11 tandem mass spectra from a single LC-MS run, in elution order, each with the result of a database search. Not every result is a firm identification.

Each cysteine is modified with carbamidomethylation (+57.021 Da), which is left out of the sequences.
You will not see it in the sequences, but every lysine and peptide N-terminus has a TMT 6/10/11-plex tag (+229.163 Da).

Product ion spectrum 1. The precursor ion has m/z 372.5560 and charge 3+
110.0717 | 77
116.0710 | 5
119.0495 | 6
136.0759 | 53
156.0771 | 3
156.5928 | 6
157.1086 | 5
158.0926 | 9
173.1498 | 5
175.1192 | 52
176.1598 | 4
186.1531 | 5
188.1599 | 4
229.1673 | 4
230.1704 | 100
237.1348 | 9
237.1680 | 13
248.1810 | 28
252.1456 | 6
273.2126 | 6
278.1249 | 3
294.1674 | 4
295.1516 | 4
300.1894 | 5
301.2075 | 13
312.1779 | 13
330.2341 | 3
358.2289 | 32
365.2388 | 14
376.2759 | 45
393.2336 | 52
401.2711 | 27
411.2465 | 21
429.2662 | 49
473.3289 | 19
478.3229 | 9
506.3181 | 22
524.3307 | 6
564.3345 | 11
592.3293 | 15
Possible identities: {"AGAYLVHR": "high, 98%"}
Marked peaks:
110.0717 | 77 H immonium
116.0710 | 5 unknown
119.0495 | 6 unknown
136.0759 | 53 Y immonium
156.0771 | 3 unknown
156.5928 | 6 y2^2
157.1086 | 5 y1-H2O
158.0926 | 9 y1-NH3
173.1498 | 5 unknown
175.1192 | 52 y1
176.1598 | 4 unknown
186.1531 | 5 unknown
188.1599 | 4 unknown
229.1673 | 4 unknown
230.1704 | 100 whole tag
237.1348 | 9 int. VH
237.1680 | 13 unknown
248.1810 | 28 unknown
252.1456 | 6 unknown
273.2126 | 6 a1
278.1249 | 3 unknown
294.1674 | 4 y2-H2O
295.1516 | 4 y2-NH3
300.1894 | 5 unknown
301.2075 | 13 b1
312.1779 | 13 y2
330.2341 | 3 a2
358.2289 | 32 b2
365.2388 | 14 unknown
376.2759 | 45 unknown
393.2336 | 52 y3-H2O
401.2711 | 27 a3
411.2465 | 21 y3
429.2662 | 49 b3
473.3289 | 19 unknown
478.3229 | 9 unknown
506.3181 | 22 y4-H2O
524.3307 | 6 y4
564.3345 | 11 a4
592.3293 | 15 b4

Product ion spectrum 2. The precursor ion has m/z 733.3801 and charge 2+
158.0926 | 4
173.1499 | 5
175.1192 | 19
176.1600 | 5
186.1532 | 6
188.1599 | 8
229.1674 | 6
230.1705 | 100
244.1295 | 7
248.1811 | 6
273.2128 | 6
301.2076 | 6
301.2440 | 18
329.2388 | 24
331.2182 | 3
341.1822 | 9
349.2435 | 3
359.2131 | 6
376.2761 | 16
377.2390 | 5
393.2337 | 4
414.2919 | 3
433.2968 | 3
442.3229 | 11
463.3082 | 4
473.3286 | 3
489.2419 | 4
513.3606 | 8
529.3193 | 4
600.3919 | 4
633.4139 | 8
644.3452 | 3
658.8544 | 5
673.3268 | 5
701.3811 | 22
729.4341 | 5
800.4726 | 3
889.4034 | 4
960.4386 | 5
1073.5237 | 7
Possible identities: {"VLASEASM[Oxidation]QER": "fairly high, 90%"}
Marked peaks:
158.0926 | 4 y1-NH3
173.1499 | 5 unknown
175.1192 | 19 y1
176.1600 | 5 unknown
186.1532 | 6 unknown
188.1599 | 8 unknown
229.1674 | 6 unknown
230.1705 | 100 whole tag
244.1295 | 7 unknown
248.1811 | 6 unknown
273.2128 | 6 unknown
301.2076 | 6 unknown
301.2440 | 18 a1
329.2388 | 24 b1
331.2182 | 3 unknown
341.1822 | 9 unknown
349.2435 | 3 unknown
359.2131 | 6 unknown
376.2761 | 16 unknown
377.2390 | 5 unknown
393.2337 | 4 unknown
414.2919 | 3 unknown
433.2968 | 3 unknown
442.3229 | 11 b2
463.3082 | 4 unknown
473.3286 | 3 unknown
489.2419 | 4 unknown
513.3606 | 8 b3
529.3193 | 4 unknown
600.3919 | 4 b4
633.4139 | 8 unknown
644.3452 | 3 unknown
658.8544 | 5 unknown
673.3268 | 5 y6-CH4SO
701.3811 | 22 precursor-CH4SO^2
729.4341 | 5 b5
800.4726 | 3 b6
889.4034 | 4 y8-CH4SO
960.4386 | 5 y9-CH4SO
1073.5237 | 7 y10-CH4SO

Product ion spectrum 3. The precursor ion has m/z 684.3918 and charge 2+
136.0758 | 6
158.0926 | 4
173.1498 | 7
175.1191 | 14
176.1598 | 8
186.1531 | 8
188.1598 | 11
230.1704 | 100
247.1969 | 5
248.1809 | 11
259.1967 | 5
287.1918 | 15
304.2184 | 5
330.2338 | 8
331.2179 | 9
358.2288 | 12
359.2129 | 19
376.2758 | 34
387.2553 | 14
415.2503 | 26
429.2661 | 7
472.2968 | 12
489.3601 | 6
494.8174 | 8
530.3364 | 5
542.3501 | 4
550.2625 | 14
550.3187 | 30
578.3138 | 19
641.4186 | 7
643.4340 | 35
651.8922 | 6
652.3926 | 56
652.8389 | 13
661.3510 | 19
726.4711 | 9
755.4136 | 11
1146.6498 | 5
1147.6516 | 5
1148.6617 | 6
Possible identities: {"GQYM[Oxidation]PGIK": "fairly high, 90%"}
Marked peaks:
136.0758 | 6 Y immonium
158.0926 | 4 unknown
173.1498 | 7 unknown
175.1191 | 14 unknown
176.1598 | 8 unknown
186.1531 | 8 unknown
188.1598 | 11 unknown
230.1704 | 100 whole tag
247.1969 | 5 unknown
248.1809 | 11 unknown
259.1967 | 5 a1
287.1918 | 15 b1
304.2184 | 5 unknown
330.2338 | 8 unknown
331.2179 | 9 unknown
358.2288 | 12 unknown
359.2129 | 19 unknown
376.2758 | 34 y1
387.2553 | 14 a2
415.2503 | 26 b2
429.2661 | 7 unknown
472.2968 | 12 unknown
489.3601 | 6 y2
494.8174 | 8 unknown
530.3364 | 5 unknown
542.3501 | 4 unknown
550.2625 | 14 unknown
550.3187 | 30 a3
578.3138 | 19 b3
641.4186 | 7 unknown
643.4340 | 35 y4
651.8922 | 6 unknown
652.3926 | 56 precursor-CH4SO^2
652.8389 | 13 unknown
661.3510 | 19 b4-CH4SO
726.4711 | 9 y5-CH4SO
755.4136 | 11 unknown
1146.6498 | 5 unknown
1147.6516 | 5 unknown
1148.6617 | 6 unknown

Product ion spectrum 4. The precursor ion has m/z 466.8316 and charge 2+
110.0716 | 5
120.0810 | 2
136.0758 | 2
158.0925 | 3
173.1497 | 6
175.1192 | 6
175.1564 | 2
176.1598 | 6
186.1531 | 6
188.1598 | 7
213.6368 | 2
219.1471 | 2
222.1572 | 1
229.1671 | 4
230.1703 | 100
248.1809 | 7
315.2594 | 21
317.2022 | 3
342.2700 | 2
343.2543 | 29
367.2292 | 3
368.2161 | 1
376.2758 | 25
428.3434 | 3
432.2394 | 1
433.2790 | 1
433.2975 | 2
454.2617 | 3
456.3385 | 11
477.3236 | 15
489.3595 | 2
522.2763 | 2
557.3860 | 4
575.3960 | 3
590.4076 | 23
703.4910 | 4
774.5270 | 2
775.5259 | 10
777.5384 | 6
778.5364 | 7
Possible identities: unknown

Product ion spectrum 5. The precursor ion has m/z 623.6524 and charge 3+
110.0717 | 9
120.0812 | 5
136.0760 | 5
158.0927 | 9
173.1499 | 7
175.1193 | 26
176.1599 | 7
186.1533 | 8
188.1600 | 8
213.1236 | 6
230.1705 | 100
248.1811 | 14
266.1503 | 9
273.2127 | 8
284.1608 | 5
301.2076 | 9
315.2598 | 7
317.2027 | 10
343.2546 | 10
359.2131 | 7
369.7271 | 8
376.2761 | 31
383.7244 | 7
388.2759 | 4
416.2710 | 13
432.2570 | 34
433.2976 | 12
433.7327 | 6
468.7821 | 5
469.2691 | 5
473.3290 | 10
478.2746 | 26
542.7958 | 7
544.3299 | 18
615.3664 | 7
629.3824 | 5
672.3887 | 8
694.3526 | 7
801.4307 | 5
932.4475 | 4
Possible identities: unidentified

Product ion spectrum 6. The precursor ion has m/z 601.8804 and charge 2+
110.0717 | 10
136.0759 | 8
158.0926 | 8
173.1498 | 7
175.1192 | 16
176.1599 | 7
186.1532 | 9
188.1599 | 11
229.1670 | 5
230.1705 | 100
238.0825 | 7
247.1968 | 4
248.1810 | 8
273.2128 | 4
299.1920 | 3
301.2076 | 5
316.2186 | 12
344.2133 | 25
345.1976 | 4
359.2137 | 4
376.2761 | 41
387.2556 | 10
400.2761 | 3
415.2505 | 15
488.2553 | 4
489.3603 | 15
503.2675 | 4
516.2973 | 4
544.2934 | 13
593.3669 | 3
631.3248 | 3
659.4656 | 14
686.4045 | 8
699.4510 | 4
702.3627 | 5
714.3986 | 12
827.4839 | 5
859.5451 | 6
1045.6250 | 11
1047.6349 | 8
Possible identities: {"NAEGLLK": "medium, 65%"}
Marked peaks:
110.0717 | 10 unknown
136.0759 | 8 unknown
158.0926 | 8 unknown
173.1498 | 7 unknown
175.1192 | 16 unknown
176.1599 | 7 unknown
186.1532 | 9 unknown
188.1599 | 11 unknown
229.1670 | 5 unknown
230.1705 | 100 whole tag
238.0825 | 7 unknown
247.1968 | 4 unknown
248.1810 | 8 unknown
273.2128 | 4 unknown
299.1920 | 3 unknown
301.2076 | 5 unknown
316.2186 | 12 a1
344.2133 | 25 b1
345.1976 | 4 unknown
359.2137 | 4 unknown
376.2761 | 41 y1
387.2556 | 10 a2
400.2761 | 3 unknown
415.2505 | 15 b2
488.2553 | 4 unknown
489.3603 | 15 y2
503.2675 | 4 unknown
516.2973 | 4 a3
544.2934 | 13 b3
593.3669 | 3 precursor-NH3^2
631.3248 | 3 unknown
659.4656 | 14 y4
686.4045 | 8 a5
699.4510 | 4 unknown
702.3627 | 5 unknown
714.3986 | 12 b5
827.4839 | 5 b6
859.5451 | 6 y6
1045.6250 | 11 unknown
1047.6349 | 8 unknown

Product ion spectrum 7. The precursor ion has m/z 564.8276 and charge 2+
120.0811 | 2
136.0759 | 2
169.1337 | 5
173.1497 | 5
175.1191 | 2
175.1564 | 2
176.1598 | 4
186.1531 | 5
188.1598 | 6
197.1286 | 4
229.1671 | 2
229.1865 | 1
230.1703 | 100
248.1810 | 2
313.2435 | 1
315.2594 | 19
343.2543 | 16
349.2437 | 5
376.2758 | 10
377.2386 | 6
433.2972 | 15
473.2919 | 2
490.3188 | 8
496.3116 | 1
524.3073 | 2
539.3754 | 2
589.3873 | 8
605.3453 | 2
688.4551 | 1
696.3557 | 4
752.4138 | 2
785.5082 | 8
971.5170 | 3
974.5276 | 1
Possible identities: unidentified

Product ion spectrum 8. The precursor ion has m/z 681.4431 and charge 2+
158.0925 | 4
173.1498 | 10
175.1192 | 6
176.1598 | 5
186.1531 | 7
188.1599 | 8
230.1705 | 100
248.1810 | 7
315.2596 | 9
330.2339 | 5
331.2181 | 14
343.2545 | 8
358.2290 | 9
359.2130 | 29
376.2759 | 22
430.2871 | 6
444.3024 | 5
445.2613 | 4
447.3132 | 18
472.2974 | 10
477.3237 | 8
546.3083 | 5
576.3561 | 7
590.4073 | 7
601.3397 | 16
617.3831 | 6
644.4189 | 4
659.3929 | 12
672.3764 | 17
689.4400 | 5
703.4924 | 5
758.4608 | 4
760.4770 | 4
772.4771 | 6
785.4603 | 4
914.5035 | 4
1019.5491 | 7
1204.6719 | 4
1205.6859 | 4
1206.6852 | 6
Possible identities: {"QSTLILTK": "fairly high, 95%"}
Marked peaks:
158.0925 | 4 unknown
173.1498 | 10 unknown
175.1192 | 6 unknown
176.1598 | 5 unknown
186.1531 | 7 unknown
188.1599 | 8 unknown
230.1705 | 100 whole tag
248.1810 | 7 unknown
315.2596 | 9 unknown
330.2339 | 5 a1
331.2181 | 14 unknown
343.2545 | 8 unknown
358.2290 | 9 b1
359.2130 | 29 unknown
376.2759 | 22 y1
430.2871 | 6 unknown
444.3024 | 5 unknown
445.2613 | 4 b2
447.3132 | 18 unknown
472.2974 | 10 unknown
477.3237 | 8 y2
546.3083 | 5 b3
576.3561 | 7 unknown
590.4073 | 7 y3
601.3397 | 16 unknown
617.3831 | 6 unknown
644.4189 | 4 unknown
659.3929 | 12 b4
672.3764 | 17 unknown
689.4400 | 5 unknown
703.4924 | 5 y4
758.4608 | 4 unknown
760.4770 | 4 unknown
772.4771 | 6 b5
785.4603 | 4 unknown
914.5035 | 4 unknown
1019.5491 | 7 unknown
1204.6719 | 4 unknown
1205.6859 | 4 unknown
1206.6852 | 6 unknown

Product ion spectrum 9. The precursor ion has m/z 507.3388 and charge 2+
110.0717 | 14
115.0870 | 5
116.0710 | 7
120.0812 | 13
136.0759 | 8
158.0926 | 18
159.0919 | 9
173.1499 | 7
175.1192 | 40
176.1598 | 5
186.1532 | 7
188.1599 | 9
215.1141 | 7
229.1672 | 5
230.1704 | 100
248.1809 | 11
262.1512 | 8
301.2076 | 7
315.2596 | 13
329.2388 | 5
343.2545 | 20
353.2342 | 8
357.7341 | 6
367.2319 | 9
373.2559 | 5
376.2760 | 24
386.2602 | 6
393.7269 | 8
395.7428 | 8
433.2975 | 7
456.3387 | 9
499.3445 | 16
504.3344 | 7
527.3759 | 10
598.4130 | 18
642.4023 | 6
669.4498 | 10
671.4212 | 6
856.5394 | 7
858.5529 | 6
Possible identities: {"LIAAALGR": "fairly high, 85%"}
Marked peaks:
110.0717 | 14 unknown
115.0870 | 5 unknown
116.0710 | 7 unknown
120.0812 | 13 unknown
136.0759 | 8 unknown
158.0926 | 18 y1-NH3
159.0919 | 9 unknown
173.1499 | 7 unknown
175.1192 | 40 y1
176.1598 | 5 unknown
186.1532 | 7 unknown
188.1599 | 9 unknown
215.1141 | 7 y2-NH3
229.1672 | 5 unknown
230.1704 | 100 whole tag
248.1809 | 11 unknown
262.1512 | 8 unknown
301.2076 | 7 unknown
315.2596 | 13 a1
329.2388 | 5 unknown
343.2545 | 20 b1
353.2342 | 8 unknown
357.7341 | 6 unknown
367.2319 | 9 unknown
373.2559 | 5 unknown
376.2760 | 24 unknown
386.2602 | 6 unknown
393.7269 | 8 unknown
395.7428 | 8 unknown
433.2975 | 7 unknown
456.3387 | 9 b2
499.3445 | 16 unknown
504.3344 | 7 unknown
527.3759 | 10 b3
598.4130 | 18 b4
642.4023 | 6 unknown
669.4498 | 10 b5
671.4212 | 6 y7
856.5394 | 7 unknown
858.5529 | 6 unknown

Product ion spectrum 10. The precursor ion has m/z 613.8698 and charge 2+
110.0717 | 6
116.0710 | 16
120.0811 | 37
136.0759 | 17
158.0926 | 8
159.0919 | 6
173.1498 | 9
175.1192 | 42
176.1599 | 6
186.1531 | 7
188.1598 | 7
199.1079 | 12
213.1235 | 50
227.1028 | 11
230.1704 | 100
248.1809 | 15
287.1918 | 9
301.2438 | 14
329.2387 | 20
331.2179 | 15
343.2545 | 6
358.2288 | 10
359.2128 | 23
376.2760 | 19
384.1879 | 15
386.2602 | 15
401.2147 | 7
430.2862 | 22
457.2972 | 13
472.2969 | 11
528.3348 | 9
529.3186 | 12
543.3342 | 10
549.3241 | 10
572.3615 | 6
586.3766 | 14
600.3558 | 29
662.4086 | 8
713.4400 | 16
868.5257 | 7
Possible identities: {"ELGALLPER": "fairly high, 95%"}
Marked peaks:
110.0717 | 6 unknown
116.0710 | 16 unknown
120.0811 | 37 unknown
136.0759 | 17 unknown
158.0926 | 8 y1-NH3
159.0919 | 6 unknown
173.1498 | 9 unknown
175.1192 | 42 y1
176.1599 | 6 unknown
186.1531 | 7 unknown
188.1598 | 7 unknown
199.1079 | 12 unknown
213.1235 | 50 unknown
227.1028 | 11 unknown
230.1704 | 100 whole tag
248.1809 | 15 unknown
287.1918 | 9 unknown
301.2438 | 14 unknown
329.2387 | 20 unknown
331.2179 | 15 a1
343.2545 | 6 unknown
358.2288 | 10 unknown
359.2128 | 23 b1
376.2760 | 19 unknown
384.1879 | 15 y3-NH3
386.2602 | 15 unknown
401.2147 | 7 y3
430.2862 | 22 unknown
457.2972 | 13 unknown
472.2969 | 11 b2
528.3348 | 9 unknown
529.3186 | 12 b3
543.3342 | 10 unknown
549.3241 | 10 unknown
572.3615 | 6 a4
586.3766 | 14 unknown
600.3558 | 29 b4
662.4086 | 8 unknown
713.4400 | 16 b5
868.5257 | 7 y8

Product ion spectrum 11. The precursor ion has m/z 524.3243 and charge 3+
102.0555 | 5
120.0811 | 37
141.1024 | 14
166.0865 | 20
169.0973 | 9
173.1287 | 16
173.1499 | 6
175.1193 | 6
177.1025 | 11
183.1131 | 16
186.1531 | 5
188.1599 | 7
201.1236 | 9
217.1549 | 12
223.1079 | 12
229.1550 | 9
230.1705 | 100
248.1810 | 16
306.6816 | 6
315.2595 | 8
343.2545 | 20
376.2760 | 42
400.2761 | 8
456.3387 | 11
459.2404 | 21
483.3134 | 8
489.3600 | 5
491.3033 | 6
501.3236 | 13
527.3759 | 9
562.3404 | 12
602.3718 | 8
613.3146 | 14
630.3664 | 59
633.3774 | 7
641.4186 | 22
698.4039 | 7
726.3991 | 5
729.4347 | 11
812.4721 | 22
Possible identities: {"ILANLSPAADK": "high, 98%"}
Marked peaks:
102.0555 | 5 unknown
120.0811 | 37 unknown
141.1024 | 14 unknown
166.0865 | 20 unknown
169.0973 | 9 unknown
173.1287 | 16 unknown
173.1499 | 6 unknown
175.1193 | 6 unknown
177.1025 | 11 unknown
183.1131 | 16 unknown
186.1531 | 5 unknown
188.1599 | 7 unknown
201.1236 | 9 unknown
217.1549 | 12 unknown
223.1079 | 12 unknown
229.1550 | 9 unknown
230.1705 | 100 whole tag
248.1810 | 16 unknown
306.6816 | 6 unknown
315.2595 | 8 a1
343.2545 | 20 b1
376.2760 | 42 y1
400.2761 | 8 unknown
456.3387 | 11 b2
459.2404 | 21 unknown
483.3134 | 8 unknown
489.3600 | 5 unknown
491.3033 | 6 y2
501.3236 | 13 unknown
527.3759 | 9 b3
562.3404 | 12 y3
602.3718 | 8 unknown
613.3146 | 14 unknown
630.3664 | 59 unknown
633.3774 | 7 y4
641.4186 | 22 b4
698.4039 | 7 unknown
726.3991 | 5 unknown
729.4347 | 11 unknown
812.4721 | 22 unknown

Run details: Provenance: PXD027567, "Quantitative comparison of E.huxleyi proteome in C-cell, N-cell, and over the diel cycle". Sample organism: Emiliania huxleyi. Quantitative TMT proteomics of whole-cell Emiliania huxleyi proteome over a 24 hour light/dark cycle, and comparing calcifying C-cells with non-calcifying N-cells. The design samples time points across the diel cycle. Protein cleavage by trypsin. Recorded with HCD fragmentation (instrument: Q Exactive HF).